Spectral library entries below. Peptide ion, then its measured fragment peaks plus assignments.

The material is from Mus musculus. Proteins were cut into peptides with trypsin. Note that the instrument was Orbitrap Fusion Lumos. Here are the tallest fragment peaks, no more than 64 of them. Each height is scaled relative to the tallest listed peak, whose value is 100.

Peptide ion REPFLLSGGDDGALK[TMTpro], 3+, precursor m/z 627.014
#1 [110.0709, 21]
#2 [120.0803, 19] = imm(F)
#3 [136.0752, 16]
#4 [158.0919, 6]
#5 [159.0912, 8]
#6 [167.0810, 6]
#7 [173.0704, 7]
#8 [175.1184, 28]
#9 [194.0918, 7]
#10 [195.0759, 12]
#11 [212.1024, 26]
#12 [213.0863, 7]
#13 [217.1330, 13]
#14 [230.1696, 27]
#15 [245.1279, 10]
#16 [305.2139, 34] = cleaved tag
#17 [323.2243, 15]
#18 [325.1863, 10]
#19 [382.1824, 6]
#20 [388.2874, 12]
#21 [390.3029, 11]
#22 [399.2091, 14]
#23 [404.2826, 6]
#24 [418.2977, 52]
#25 [451.3192, 100] = y1
#26 [452.2822, 30]
#27 [489.3348, 38]
#28 [498.2774, 17]
#29 [506.3611, 6]
#30 [508.3409, 11]
#31 [530.2714, 10] = b4
#32 [560.3717, 22]
#33 [564.4033, 38] = y2
#34 [580.3408, 34]
#35 [609.3884, 10]
#36 [615.3602, 11] = a5
#37 [617.3930, 20]
#38 [624.3314, 11]
#39 [629.3181, 26]
#40 [643.3553, 26] = b5
#41 [663.3777, 28]
#42 [681.3878, 12]
#43 [682.3907, 19]
#44 [723.3967, 6]
#45 [728.3850, 11]
#46 [728.4431, 15] = a6
#47 [737.4039, 9]
#48 [756.4388, 19] = b6
#49 [783.4388, 13]
#50 [785.4073, 38]
#51 [810.4307, 41]
#52 [811.4333, 76]
#53 [895.5193, 10]
#54 [924.5173, 17]
#55 [966.4590, 7]
#56 [1141.5153, 8]
#57 [1187.5697, 8] = b11
#58 [1244.5881, 10] = b12
#59 [1287.6310, 18]
#60 [1558.7599, 8]
#61 [1563.7708, 19]
#62 [1567.7854, 49]
#63 [1720.8973, 23]
#64 [1878.0225, 7]
Assignment confidence: 99%